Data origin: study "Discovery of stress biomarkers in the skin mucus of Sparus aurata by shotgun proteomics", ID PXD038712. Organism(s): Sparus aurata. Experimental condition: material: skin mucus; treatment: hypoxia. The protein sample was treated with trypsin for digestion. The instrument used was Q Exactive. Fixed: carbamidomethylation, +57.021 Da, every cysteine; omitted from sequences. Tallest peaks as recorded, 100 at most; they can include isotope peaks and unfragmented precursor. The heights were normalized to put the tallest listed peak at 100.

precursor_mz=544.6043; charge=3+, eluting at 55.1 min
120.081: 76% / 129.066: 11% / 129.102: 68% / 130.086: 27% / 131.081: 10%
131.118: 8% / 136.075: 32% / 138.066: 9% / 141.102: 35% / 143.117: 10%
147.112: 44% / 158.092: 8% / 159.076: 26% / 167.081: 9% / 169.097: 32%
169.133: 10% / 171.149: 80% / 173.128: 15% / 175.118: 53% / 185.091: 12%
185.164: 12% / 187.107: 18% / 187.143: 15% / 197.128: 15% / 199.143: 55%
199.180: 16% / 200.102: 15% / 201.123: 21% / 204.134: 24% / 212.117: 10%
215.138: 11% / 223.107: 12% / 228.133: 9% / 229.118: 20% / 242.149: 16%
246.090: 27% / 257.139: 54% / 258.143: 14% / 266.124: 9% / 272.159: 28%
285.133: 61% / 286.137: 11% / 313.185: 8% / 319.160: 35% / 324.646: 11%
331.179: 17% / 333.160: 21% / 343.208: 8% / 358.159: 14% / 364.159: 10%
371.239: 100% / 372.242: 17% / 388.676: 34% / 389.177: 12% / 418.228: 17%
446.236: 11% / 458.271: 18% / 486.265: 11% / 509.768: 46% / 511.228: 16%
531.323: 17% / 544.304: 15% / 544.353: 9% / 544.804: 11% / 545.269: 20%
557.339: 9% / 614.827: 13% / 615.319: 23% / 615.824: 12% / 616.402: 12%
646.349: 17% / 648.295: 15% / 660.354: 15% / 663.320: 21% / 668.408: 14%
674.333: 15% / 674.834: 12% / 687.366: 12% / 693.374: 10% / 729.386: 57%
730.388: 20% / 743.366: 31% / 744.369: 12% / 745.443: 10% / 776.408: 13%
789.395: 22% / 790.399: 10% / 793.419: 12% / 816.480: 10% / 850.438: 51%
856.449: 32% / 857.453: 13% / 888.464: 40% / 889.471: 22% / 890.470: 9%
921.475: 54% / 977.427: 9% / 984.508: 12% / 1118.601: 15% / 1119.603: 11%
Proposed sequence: HFPEHQLQEDPVR
ID confidence: 99%
PTMs: none | Elemental formula: C72H106N22O22 | Calculated monoisotopic mass: 1630.7852 Da | Error: +3.6 ppm | Bond coverage: 8 of 12 | Source protein: Hypoxia up-regulated protein 1 (HYOU1, A0A671VD86) | Protein positions: 112-124 | Precursor neutral mass: 1630.791 Da | Order taken from the database: H1-F2, P3-E4, Q8-E9, P11-V12
Peaks accounted for:
371.239	y3
120.081	Imm-F
285.133	b2
257.139	a2
175.118	y1
388.676	b6²⁺
856.449	y7
743.366	y6
372.242	y3 isotope
511.228	b4
674.333	y11²⁺
258.143	a2 isotope
857.453	y7 isotope
389.177	b6²⁺ isotope
984.508	y8
744.369	y6 isotope
674.834	y11²⁺ isotope
486.265	y4
324.646	b5²⁺
286.137	b2 isotope
364.159	internal PEH
158.092	y1-NH3